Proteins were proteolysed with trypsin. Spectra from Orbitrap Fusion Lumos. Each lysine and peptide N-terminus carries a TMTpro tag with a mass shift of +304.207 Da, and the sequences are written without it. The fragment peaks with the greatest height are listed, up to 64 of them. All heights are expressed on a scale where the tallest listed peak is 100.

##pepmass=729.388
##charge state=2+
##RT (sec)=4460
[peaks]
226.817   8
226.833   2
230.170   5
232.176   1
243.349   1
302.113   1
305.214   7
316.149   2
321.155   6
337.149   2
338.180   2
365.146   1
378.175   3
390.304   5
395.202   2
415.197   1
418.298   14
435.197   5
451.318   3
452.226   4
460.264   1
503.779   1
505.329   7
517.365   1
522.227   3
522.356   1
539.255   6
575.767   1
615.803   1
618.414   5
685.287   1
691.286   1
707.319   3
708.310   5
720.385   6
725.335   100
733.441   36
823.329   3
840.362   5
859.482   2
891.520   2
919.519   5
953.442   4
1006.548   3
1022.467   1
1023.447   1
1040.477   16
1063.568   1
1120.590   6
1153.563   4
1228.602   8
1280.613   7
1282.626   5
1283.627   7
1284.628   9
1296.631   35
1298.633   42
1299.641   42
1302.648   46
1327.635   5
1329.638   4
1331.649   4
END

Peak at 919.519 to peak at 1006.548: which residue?
That is a gap of 87.029, so it matches serine (S) (residue mass 87.032).

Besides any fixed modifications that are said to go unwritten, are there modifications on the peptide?
No modification to report.

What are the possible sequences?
{"LSLDWSGGYR": "high"}

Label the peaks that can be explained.
302.113 = int(DW), 305.214 = whole tag, 316.149 = int(SLD), 321.155 = y2-NH3, 338.180 = y2, 365.146 = int(SGGY), 378.175 = y3-NH3, 390.304 = a1, 395.202 = y3, 415.197 = int(LDW), 418.298 = b1, 435.197 = y4-NH3, 452.226 = y4, 505.329 = b2, 522.227 = y5-NH3, 539.255 = y5, 618.414 = b3, 707.319 = y6-H2O, 708.310 = y6-NH3, 720.385 = p-H2O^2, 725.335 = y6, 733.441 = b4, 823.329 = y7-NH3, 840.362 = y7, 891.520 = a5, 919.519 = b5, 953.442 = y8, 1006.548 = b6, 1022.467 = y9-H2O, 1023.447 = y9-NH3, 1040.477 = y9, 1063.568 = b7, 1120.590 = b8

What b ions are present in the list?
b1, b2, b3, b4, b5, b6, b7 and b8.

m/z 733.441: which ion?
The ion observed at m/z 733.441 is b4. It represents the first 4 residues (LSLD), charge 1+.